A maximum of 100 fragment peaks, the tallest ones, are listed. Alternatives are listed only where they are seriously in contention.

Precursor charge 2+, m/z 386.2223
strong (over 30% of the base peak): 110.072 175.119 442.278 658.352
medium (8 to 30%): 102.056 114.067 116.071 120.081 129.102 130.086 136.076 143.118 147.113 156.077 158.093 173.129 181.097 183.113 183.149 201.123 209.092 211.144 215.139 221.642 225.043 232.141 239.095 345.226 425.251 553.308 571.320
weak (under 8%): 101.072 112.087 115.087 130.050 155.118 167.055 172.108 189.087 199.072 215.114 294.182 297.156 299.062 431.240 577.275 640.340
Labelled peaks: 175.12 [y1 +R], 232.14 [y2 +G], 345.23 [y3 +L], 442.28 [y4 +P], 221.64 [y4^2], 571.32 [y5 +E], 658.35 [y6 +S], 201.12 [b2 +IS], 158.09 [y1-NH3], 215.11 [y2-NH3], 425.25 [y4-NH3], 553.31 [y5-H2O], 640.34 [y6-H2O], 183.11 [b2-H2O], 173.13 [a2], 183.15 [int(PL-CO)], 211.14 [int(PL)], 102.06 [immonium E], 112.09 [immonium R-NH3]
Sequence: ISEPLGR
Reliability: confident
Mods: none | Calculated monoisotopic mass: 770.4287 Da | Precursor mass error: +1.8 ppm | Intensity explained: 60% | Backbone bonds with an ion: 6 of 6 | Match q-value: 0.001 | Taxon: Rattus norvegicus | Observed mass: 770.430 Da | Termini: one end was not made by the enzyme

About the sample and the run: The biological material was derived from Rattus norvegicus. The sample: method: nanoLC-MS/MS, data-dependent acquisition, label-free. Digestion: trypsin.